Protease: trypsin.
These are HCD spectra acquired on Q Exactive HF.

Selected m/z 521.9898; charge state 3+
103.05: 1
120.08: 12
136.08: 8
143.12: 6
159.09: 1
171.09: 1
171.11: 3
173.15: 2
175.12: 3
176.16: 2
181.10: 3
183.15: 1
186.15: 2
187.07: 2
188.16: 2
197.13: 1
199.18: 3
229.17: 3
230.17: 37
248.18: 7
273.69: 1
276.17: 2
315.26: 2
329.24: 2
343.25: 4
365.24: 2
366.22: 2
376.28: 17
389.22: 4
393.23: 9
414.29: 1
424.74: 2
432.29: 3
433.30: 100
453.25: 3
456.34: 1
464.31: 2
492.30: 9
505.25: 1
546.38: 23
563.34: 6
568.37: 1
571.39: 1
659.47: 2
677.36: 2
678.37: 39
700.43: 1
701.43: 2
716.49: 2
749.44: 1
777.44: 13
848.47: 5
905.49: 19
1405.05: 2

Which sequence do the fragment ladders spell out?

A precursor at m/z 521.9898 with charge 3+ means a neutral mass of 1562.948 Da.

y-ion ladder, read starting at the C-terminus, from H2O plus a proton (19.018):
y1 376.28: +357.26 = K(+229.16)
y2 433.30: +57.02 = G
y3 546.38: +113.08 = L/I
y4 659.47: +113.09 = L/I
y5 716.49: +57.02 = G
From the final y ion to the full peptide (MH+): 847.46 = an unread stretch

In the b series, reading runs from the N-terminus and begins at a proton (1.007):
b1 393.23: +392.22 = Y with the terminal +229.16
b2 492.30: +99.07 = V
b3 563.34: +71.04 = A
b4 678.37: +115.03 = D
b5 777.44: +99.07 = V
b6 848.47: +71.03 = A
b7 905.49: +57.02 = G

Match = [+229.1629]-YVADVAGLLGK[+229.1629], mass (calc.) = 1562.944 Da. The steps do not tell L from I, so the letters chosen there are not shown by the ladders.

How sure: almost certain
Ion assignments: 136.08 is imm. Y, 143.12 is int. VA-CO, 171.11 is int. VA, 187.07 is int. AD, 230.17 is tag ion, 273.69 is y3++, 365.24 is a1+, 376.28 is y1+, 393.23 is b1+, 433.30 is y2+, 464.31 is a2+, 492.30 is b2+, 546.38 is y3+, 563.34 is b3+, 659.47 is y4+, 678.37 is b4+, 716.49 is y5+, 749.44 is a5+, 777.44 is b5+, 848.47 is b6+, 905.49 is b7+